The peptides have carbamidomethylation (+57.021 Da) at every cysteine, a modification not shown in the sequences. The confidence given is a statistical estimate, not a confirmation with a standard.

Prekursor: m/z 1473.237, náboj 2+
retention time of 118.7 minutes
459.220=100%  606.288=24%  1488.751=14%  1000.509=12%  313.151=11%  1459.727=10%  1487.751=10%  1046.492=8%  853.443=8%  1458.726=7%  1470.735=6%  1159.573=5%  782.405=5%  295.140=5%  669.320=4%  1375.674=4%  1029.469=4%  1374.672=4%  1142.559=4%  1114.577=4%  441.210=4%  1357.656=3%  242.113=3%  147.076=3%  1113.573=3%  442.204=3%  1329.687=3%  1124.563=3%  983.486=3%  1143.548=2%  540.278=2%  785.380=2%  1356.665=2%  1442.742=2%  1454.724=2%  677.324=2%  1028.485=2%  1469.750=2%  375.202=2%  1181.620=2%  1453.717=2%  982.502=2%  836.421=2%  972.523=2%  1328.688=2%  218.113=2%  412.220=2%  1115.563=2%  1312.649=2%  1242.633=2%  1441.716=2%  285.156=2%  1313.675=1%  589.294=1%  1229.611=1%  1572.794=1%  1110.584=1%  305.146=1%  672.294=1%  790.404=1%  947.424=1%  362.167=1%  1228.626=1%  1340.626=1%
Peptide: NFLAGSQDNVISQIPSQVQELAFPGSAQ (99%)
Molecular formula: C129H201N35O44
Theoretical neutral mass: 2944.4567 Da
Share of listed intensity explained: 74%
Bonds covered: 14 of 27
Precursor neutral mass: 2944.459 Da
Residues whose order the peaks leave open: N1-L3, A4-N9, S12-Q13, P15-E20
Peak assignments: 147.076 is y1; 218.113 is y2; 242.113 is PGS internal; 295.140 is PSQ-H2O internal; 305.146 is y3; 313.151 is PSQ internal; 362.167 is y4; 375.202 is b3; 412.220 is PSQV internal; 441.210 is y5-H2O; 459.220 is y5; 540.278 is PSQVQ internal; 606.288 is y6; 669.320 is PSQVQE internal; 677.324 is y7; 790.404 is y8; 947.424 is b9; 1028.485 is b10-H2O; 1029.469 is b10-NH3; 1046.492 is b10; 1159.573 is b11; 1356.665 is b13-H2O; 1374.672 is b13; 1375.674 is b13 13C; 1458.726 is y14; 1459.727 is y14 13C; 1469.750 is b14-H2O; 1470.735 is b14-NH3; 1487.751 is b14; 1488.751 is b14 13C

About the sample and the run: Sample details: material: tempeh; extract: SDS lysate, S-Trap tryptic peptides. Peptides were generated by digestion with trypsin. Precursors were fragmented using HCD; instrument: Orbitrap Exploris 480.